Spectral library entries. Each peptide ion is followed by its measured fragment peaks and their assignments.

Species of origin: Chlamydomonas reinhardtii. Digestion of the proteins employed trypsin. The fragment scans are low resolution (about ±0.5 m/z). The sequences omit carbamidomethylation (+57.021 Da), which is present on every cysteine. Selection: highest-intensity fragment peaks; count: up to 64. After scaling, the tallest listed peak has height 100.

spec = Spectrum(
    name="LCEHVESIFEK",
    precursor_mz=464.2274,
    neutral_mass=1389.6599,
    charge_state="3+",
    peak_list=[
    (185.07, 3),
    (209.97, 4),
    (249.06, 3),
    (253.02, 3),
    (256.88, 4),
    (260.23, 3),
    (267.19, 4),
    (274.12, 7, "b(2)"),
    (288.18, 4),
    (320.14, 3),
    (328.10, 3),
    (364.02, 4),
    (370.85, 3),
    (371.79, 10),
    (381.00, 3),
    (384.75, 9, "b(6)++"),
    (395.20, 3),
    (401.19, 4),
    (403.22, 3, "b(3)"),
    (410.32, 4),
    (411.15, 62),
    (423.16, 6, "y(3)"),
    (424.20, 3),
    (426.32, 10, "y(7)++"),
    (428.05, 5),
    (445.13, 6),
    (446.16, 15),
    (446.98, 13),
    (452.23, 4),
    (452.87, 46),
    (454.92, 17),
    (455.79, 12),
    (490.73, 8),
    (494.80, 7),
    (500.34, 6),
    (502.36, 3),
    (516.31, 6),
    (527.19, 4),
    (540.21, 10, "b(4)"),
    (541.24, 5, "b(4) isotope"),
    (550.42, 28, "y(9)-H2O++"),
    (551.27, 3),
    (559.39, 43, "y(9)++"),
    (560.29, 6),
    (611.26, 4),
    (618.43, 6),
    (621.40, 3),
    (623.28, 13, "y(5)"),
    (624.22, 4, "y(5) isotope"),
    (627.39, 9),
    (630.50, 9, "y(10)-H2O++"),
    (631.39, 6),
    (634.35, 6),
    (636.36, 5),
    (639.47, 100, "y(10)++"),
    (640.30, 21),
    (649.88, 3),
    (655.22, 3),
    (668.18, 3),
    (718.37, 4),
    (742.29, 8),
    (743.35, 3),
    (752.32, 9, "y(6)"),
    (753.24, 5, "y(6) isotope")
]
)
Confidence: 0.99